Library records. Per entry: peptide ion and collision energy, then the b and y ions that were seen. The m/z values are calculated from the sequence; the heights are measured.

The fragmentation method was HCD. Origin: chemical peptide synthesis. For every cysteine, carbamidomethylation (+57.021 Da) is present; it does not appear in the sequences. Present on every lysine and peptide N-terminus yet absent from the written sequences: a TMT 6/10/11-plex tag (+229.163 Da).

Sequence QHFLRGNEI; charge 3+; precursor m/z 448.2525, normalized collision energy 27
120.081 160 imm(F)
132.102 180 y1
248.147 210 b2++
321.682 110 b3++
358.229 120 b1
378.224 10 b4++
424.735 40 y7++
456.274 30 b5++
495.288 310 b2
541.806 280 b7++
588.310 60 y5
606.328 999 b8++
701.394 200 y6
848.462 140 y7

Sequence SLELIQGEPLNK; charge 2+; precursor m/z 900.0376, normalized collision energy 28
317.202 152 b1
376.276 254 y1
430.286 152 b2
490.319 203 y2
559.329 440 b3
672.413 508 b4
700.456 999 y4
785.497 643 b5
829.498 102 y5
886.520 576 y6
913.556 457 b6
970.577 102 b7
1014.578 457 y7
1099.620 643 b8
1127.662 237 y8
1240.746 186 y9
1309.756 51 b10
1369.789 102 y10
1423.799 51 b11

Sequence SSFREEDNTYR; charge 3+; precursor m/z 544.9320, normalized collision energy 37
175.119 812 y1
317.202 125 b1
338.182 125 y2
354.206 187 b4++
404.234 437 b2
439.230 312 y3
483.248 187 b6++
540.762 999 b7++
551.303 312 b3
553.273 687 y4
597.783 437 b8++
648.307 312 b9++
668.300 312 y5
729.839 250 b10++
797.342 187 y6
926.385 250 y7

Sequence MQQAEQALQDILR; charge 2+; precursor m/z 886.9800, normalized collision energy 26
175.119 454 y1
288.203 91 y2
361.211 454 b1
401.287 999 y3
489.269 272 b2
516.314 136 y4
617.328 272 b3
644.373 136 y5
688.365 182 b4
757.457 91 y6
817.408 363 b5
828.494 136 y7
945.466 227 b6
956.552 272 y8
1016.503 227 b7
1085.595 182 y9
1129.587 182 b8
1156.632 227 y10
1257.646 91 b9
1284.691 182 y11
1372.673 545 b10
1412.749 227 y12
1485.757 91 b11
1598.841 136 b12

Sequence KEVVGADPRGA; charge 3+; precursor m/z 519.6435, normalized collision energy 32
358.739 30 b2++
400.230 629 y4
408.273 40 b3++
457.807 40 b4++
486.318 20 b5++
521.837 20 b6++
579.350 999 b7++

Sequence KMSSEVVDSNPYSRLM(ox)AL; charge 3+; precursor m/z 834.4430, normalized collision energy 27
132.102 20 y1
203.139 50 y2
294.218 30 b1++
350.174 60 y3
359.738 30 b2++
403.254 40 b3++
446.770 60 b4++
483.758 220 y8++
511.291 460 b5++
560.825 639 b6++
587.428 30 b1
610.360 539 b7++
619.360 30 y5
667.873 999 b8++
706.392 70 y6
711.389 400 b9++
768.411 889 b10++
816.937 60 b11++
869.455 50 y7
898.469 50 b12++
966.508 410 y8
1020.035 30 b14++
1021.575 30 b5
1076.577 60 b15++
1080.551 80 y9
1120.644 50 b6
1150.095 30 b16++
1167.583 180 y10
1282.610 130 y11
1334.739 30 b8
1381.678 50 y12

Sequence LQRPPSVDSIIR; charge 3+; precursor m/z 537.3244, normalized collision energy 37
175.119 739 y1
288.203 60 y2
314.211 350 b3++
343.254 260 b1
362.737 20 b4++
401.287 40 y3
443.753 80 y8++
454.779 40 b6++
471.313 200 b2
488.319 739 y4
492.280 270 y9++
504.314 60 b7++
561.827 999 b8++
570.330 30 y10++
603.346 260 y5
605.343 789 b9++
627.414 60 b3
634.359 90 y11++
661.885 529 b10++
702.414 180 y6
718.427 250 b11++
789.446 210 y7
886.499 310 y8
983.552 509 y9
1122.647 30 b8
1209.679 70 b9
1322.763 40 b10

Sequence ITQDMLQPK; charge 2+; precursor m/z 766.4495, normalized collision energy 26
343.254 310 b1
376.276 60 y1
444.302 100 b2
473.328 999 y2
572.361 70 b3
601.387 140 y3
687.387 400 b4
714.471 80 y4
818.428 140 b5
845.512 250 y5
931.512 190 b6
960.539 70 y6
1059.571 470 b7
1088.597 50 y7
1189.645 190 y8

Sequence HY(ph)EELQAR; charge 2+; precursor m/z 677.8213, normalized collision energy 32
175.119 999 y1
246.156 420 y2
367.229 400 b1
374.215 240 y3
434.676 260 b4++
487.299 549 y4
491.218 230 b5++
555.247 170 b6++
590.766 180 b7++
610.259 180 b2
616.341 290 y5
739.301 210 b3
745.384 160 y6
868.344 679 b4
981.428 420 b5
988.414 370 y7
1109.487 320 b6
1180.524 380 b7

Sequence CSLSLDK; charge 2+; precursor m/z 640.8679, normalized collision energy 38
376.276 999 y1
390.201 340 b1
477.233 240 b2
491.303 190 y2
590.317 220 b3
604.387 110 y3
677.349 250 b4
691.419 220 y4
790.433 100 b5
804.503 110 y5
891.535 200 y6
905.460 430 b6

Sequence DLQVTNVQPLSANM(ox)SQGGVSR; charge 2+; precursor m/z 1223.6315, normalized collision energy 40
175.119 120 y1
262.151 40 y2
345.197 679 b1
361.219 10 y3
418.241 30 y4
458.281 410 b2
475.262 40 y5
586.340 999 b3
603.321 120 y6
685.408 370 b4
690.353 130 y7
786.456 220 b5
900.499 450 b6
999.567 250 b7
1127.626 190 b8
1319.637 30 y13
1337.763 20 b10

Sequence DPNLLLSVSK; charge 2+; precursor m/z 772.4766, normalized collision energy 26
345.197 999 b1
376.276 130 y1
463.308 270 y2
556.293 70 b3
562.376 110 y3
600.382 100 y9++
649.408 360 y4
669.377 170 b4
762.492 340 y5
782.461 310 b5
875.576 200 y6
895.545 260 b6
982.577 110 b7
988.660 50 y7
1081.646 110 b8
1168.677 70 b9
1199.756 789 y9

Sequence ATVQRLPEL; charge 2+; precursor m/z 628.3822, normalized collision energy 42
132.102 20 y1
261.145 60 y2
301.207 360 b1
358.197 470 y3
393.245 999 b5++
402.255 569 b2
449.787 110 b6++
471.281 80 y4
498.314 40 b7++
501.323 829 b3
562.835 130 b8++
627.382 110 y5
629.382 400 b4
755.441 50 y6
785.483 30 b5
854.509 80 y7
955.557 140 y8

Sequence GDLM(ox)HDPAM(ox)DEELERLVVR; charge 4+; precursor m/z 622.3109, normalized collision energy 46
175.119 450 y1
274.187 60 y2
287.192 40 b1
321.724 80 y5++
373.256 60 y3
400.202 20 b5++
402.219 999 b2
442.787 90 y7++
457.716 80 b6++
507.309 80 y8++
515.303 749 b3
571.830 280 y9++
629.344 70 y10++
662.338 180 b4